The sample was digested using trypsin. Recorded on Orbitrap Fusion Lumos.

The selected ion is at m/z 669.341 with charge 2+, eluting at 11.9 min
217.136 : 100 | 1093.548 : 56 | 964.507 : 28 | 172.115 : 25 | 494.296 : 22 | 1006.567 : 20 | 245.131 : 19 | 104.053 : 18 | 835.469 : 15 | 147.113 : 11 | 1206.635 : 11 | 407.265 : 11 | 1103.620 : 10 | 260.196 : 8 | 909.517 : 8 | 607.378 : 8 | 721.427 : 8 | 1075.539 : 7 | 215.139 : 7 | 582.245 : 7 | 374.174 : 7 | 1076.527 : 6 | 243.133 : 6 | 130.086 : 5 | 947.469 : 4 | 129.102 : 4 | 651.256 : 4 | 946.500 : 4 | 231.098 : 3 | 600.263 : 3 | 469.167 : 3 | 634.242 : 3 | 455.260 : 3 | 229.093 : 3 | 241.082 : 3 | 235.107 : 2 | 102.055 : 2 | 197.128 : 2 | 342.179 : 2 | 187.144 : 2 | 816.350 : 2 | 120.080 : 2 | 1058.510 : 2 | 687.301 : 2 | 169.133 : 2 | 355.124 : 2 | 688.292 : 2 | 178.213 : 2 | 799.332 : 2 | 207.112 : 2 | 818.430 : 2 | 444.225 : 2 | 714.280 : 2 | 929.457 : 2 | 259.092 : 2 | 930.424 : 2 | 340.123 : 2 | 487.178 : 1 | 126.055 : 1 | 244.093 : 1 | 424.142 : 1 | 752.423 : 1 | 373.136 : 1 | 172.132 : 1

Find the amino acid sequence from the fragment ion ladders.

In neutral form, the 2+ precursor at m/z 669.341 has a mass of 1336.667 Da.

y ions in order from the C-terminus, measured from water plus a proton (19.018):
y1 147.113: +128.095 = K
y2 260.196: +113.083 = L/I
y3 407.265: +147.069 = F
y4 494.296: +87.031 = S
y5 607.378: +113.082 = L/I
y6 721.427: +114.049 = N
y7 835.469: +114.042 = N
y8 964.507: +129.038 = E
y9 1093.548: +129.041 = E
y10 1206.635: +113.087 = L/I
From the final y ion to the full peptide (MH+): 131.04 = M

Reading the b ions from the N-terminus, with a proton (1.007) as the start:
b2 245.131: +244.124 = a gap consistent with F + P, or L/I + M
b3 374.174: +129.043 = E

The sequence assigned to this spectrum is MLEENNLSFLK, and its computed mass is 1336.670 Da. These steps cannot tell L from I.

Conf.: near certain, 99%
Peak annotations: 102.055 is immonium E | 104.053 is immonium M | 120.080 is immonium F | 129.102 is y1-H2O | 130.086 is y1-NH3 | 147.113 is y1 | 207.112 is int(SF-CO) | 215.139 is int(LE-CO) | 217.136 is a2 | 229.093 is int(NN) | 231.098 is int(EE-CO) | 235.107 is int(SF) | 241.082 is int(EE-H2O) | 243.133 is int(LE) | 244.093 is int(EN) | 245.131 is b2 | 259.092 is int(EE) | 260.196 is y2 | 342.179 is int(NNL) | 355.124 is int(EEN-H2O) | 373.136 is int(EEN) | 374.174 is b3 | 407.265 is y3 | 487.178 is int(EENN) | 494.296 is y4 | 607.378 is y5 | 714.280 is b6-NH3 | 721.427 is y6 | 835.469 is y7 | 946.500 is y8-H2O | 964.507 is y8 | 1075.539 is y9-H2O | 1076.527 is y9-NH3 | 1093.548 is y9 | 1206.635 is y10